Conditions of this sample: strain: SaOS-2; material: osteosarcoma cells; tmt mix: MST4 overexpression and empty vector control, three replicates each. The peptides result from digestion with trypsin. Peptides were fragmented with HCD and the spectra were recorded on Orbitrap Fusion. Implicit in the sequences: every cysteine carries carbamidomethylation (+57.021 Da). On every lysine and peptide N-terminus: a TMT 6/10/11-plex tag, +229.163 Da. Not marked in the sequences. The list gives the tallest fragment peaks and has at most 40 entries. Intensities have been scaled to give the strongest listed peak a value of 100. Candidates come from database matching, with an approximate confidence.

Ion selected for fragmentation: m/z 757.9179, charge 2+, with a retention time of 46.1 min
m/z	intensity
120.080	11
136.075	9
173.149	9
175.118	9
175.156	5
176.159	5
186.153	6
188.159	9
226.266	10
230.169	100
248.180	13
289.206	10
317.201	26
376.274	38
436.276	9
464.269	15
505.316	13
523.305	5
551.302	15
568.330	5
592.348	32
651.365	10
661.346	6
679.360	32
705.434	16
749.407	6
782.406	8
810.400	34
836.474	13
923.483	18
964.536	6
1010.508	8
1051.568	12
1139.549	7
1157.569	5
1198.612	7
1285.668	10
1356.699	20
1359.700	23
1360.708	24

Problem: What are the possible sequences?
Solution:
#1 SFSQMISEK - 99%

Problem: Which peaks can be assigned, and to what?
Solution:
- Imm-F, 120.080
- intact tag, 230.169
- a1, 289.206
- b1, 317.201
- y1, 376.274
- a2, 436.276
- b2, 464.269
- y2, 505.316
- a3, 523.305
- b3, 551.302
- y3, 592.348
- a4, 651.365
- b4-H2O, 661.346
- b4, 679.360
- y4, 705.434
- precursor-NH3++, 749.407
- a5, 782.406
- b5, 810.400
- y5, 836.474
- b6, 923.483
- y6, 964.536
- b7, 1010.508
- y7, 1051.568
- b8, 1139.549

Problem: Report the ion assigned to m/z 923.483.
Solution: Identity of m/z 923.483: b6 - the first 6 residues (SFSQMI), charge 1+.